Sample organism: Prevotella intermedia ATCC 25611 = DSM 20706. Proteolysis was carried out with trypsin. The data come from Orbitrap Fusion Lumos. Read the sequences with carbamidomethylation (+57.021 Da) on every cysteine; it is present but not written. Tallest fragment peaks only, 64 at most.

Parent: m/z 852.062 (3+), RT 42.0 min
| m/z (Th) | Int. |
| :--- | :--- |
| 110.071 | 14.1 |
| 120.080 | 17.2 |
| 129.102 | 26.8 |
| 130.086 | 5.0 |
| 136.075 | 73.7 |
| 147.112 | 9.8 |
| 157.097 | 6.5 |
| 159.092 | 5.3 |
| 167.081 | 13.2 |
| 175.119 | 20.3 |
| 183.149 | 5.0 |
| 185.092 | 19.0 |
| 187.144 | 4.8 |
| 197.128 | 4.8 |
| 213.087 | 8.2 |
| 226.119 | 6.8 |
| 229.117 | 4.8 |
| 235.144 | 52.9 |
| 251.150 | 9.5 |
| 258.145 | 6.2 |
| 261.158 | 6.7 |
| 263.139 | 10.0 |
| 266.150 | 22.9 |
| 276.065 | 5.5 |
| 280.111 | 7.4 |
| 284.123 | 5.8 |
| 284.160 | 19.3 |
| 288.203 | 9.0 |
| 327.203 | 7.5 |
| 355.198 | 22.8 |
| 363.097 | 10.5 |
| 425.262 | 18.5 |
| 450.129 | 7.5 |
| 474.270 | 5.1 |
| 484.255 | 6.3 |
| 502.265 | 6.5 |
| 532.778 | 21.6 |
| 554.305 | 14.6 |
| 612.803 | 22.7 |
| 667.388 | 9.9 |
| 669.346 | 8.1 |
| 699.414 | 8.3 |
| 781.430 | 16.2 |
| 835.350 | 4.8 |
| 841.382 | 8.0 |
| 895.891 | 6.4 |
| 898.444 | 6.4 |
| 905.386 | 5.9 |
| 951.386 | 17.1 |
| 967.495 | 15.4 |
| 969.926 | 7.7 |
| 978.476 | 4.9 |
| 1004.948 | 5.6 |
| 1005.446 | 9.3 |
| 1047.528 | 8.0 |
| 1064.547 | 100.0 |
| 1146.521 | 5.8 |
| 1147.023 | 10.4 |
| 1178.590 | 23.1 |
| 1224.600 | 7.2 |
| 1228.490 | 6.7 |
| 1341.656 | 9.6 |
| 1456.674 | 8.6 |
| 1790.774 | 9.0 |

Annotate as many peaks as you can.
110.071 is H immonium, 120.080 is F immonium, 136.075 is Y immonium, 157.097 is int(PS-CO), 167.081 is int(PS-H2O), 175.119 is y1, 185.092 is int(PS), 197.128 is int(VP), 213.087 is int(PD), 235.144 is a2, 251.150 is int(HL), 258.145 is int(SVA), 263.139 is b2, 266.150 is int(VPS-H2O), 276.065 is int(CD), 284.123 is int(PDA), 284.160 is int(VPS), 288.203 is y2, 355.198 is int(PSVA), 363.097 is int(SCD), 425.262 is y3, 450.129 is int(SSCD), 484.255 is y8++, 502.265 is int(PSVAF), 532.778 is y9++, 554.305 is y4, 667.388 is y5, 781.430 is y6, 895.891 is y15++, 967.495 is y8, 1004.948 is y17++, 1005.446 is y17++ M+1, 1047.528 is y9-NH3, 1064.547 is y9, 1146.521 is y20++, 1147.023 is y20++ M+1, 1178.590 is y10, 1341.656 is y11, 1456.674 is y12, 1790.774 is y15

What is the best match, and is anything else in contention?
YVPSVAFSSCDYNPDANLEHLR (99%)

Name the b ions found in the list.
b2.

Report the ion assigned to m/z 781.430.
You are looking at y6 at m/z 781.430, which corresponds to the last 6 residues (NLEHLR), charge 1+.

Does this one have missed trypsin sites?
Zero.

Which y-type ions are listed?
y1, y2, y3, y4, y5, y6, y8, y9, y10, y11, y12, y15, y17 and y20.